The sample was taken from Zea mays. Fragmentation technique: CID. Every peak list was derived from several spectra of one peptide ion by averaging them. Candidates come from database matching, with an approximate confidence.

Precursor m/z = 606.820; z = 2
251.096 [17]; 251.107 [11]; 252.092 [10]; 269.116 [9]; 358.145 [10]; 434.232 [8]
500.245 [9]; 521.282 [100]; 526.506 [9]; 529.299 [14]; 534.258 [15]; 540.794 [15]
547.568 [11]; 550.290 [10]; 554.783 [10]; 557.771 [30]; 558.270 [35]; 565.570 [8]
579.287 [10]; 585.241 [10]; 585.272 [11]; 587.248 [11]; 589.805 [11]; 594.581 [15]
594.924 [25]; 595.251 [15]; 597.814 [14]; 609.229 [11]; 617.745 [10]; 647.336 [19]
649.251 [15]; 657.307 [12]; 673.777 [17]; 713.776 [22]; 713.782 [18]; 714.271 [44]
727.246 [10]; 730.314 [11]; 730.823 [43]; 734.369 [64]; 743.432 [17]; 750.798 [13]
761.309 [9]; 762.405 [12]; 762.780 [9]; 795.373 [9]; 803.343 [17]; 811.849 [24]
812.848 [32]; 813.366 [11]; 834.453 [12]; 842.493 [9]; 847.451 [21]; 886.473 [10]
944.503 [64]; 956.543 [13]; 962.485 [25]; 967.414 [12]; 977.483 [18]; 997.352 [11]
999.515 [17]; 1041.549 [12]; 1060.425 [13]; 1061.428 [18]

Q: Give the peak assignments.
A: y5 534.258, y6 647.336, y7 734.369, y8 847.451, y9 944.503, y10 1041.549, y10^2+ 521.282, b3 269.116, y11-H2O^2+ 540.794, b3-H2O 251.107, b3-NH3 252.092, precursor-H2O^2+ 597.814

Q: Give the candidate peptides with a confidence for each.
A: NGPPISLASNSR
ID confidence: 0.99
Next best: none

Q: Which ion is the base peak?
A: The ion y10^2+ accounts for m/z 521.282: the last 10 residues (PPISLASNSR), charge 2+.